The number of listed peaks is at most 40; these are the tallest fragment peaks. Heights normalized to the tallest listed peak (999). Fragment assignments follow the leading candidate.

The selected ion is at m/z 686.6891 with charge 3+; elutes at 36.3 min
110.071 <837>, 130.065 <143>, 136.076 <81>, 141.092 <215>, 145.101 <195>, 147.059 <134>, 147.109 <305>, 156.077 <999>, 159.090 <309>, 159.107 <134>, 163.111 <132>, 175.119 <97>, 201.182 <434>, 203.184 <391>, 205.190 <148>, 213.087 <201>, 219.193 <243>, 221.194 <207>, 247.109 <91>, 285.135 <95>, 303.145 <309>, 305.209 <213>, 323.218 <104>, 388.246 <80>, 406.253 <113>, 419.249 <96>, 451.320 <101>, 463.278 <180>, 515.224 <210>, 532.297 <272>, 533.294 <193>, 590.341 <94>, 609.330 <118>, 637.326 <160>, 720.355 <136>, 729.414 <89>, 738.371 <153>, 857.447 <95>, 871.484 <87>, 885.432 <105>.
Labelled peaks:
| m/z | ion |
|---|---|
| 110.071 | imm(H) |
| 156.077 | y1 |
| 213.087 | internal PD |
| 285.135 | y2-H2O |
| 303.145 | y2 |
| 305.209 | cleaved tag |
| 406.253 | b1 |
| 463.278 | b2 |
| 515.224 | y4 |
| 609.330 | a3 |
| 637.326 | b3 |
| 720.355 | b4-H2O |
| 738.371 | b4 |
| 857.447 | a5 |
| 871.484 | internal PEK(itraq8)PD |
| 885.432 | b5 |
First choice: (itraq8)-TGC(pam)TFPEK(itraq8)PDFH (0.90)
Modified residues: an iTRAQ 8-plex tag on the N-terminus, propionamide on C3 and an iTRAQ 8-plex tag on K8
Precursor error: -2.3 ppm
Explained intensity: 48%
Bonds covered: 8 of 11
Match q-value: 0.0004
Protein's organism: Capra hircus
Measured neutral mass: 2057.045 Da
Order taken from the database: P6-K8, P9-D10

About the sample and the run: organism=Capra hircus. Sample conditions: strain: Anhui white goat; material: ovary; itraq mix: prepubertal and pubertal ovaries. The protein sample was treated with trypsin for digestion. The mass spectrometer used for acquisition was Q Exactive HF.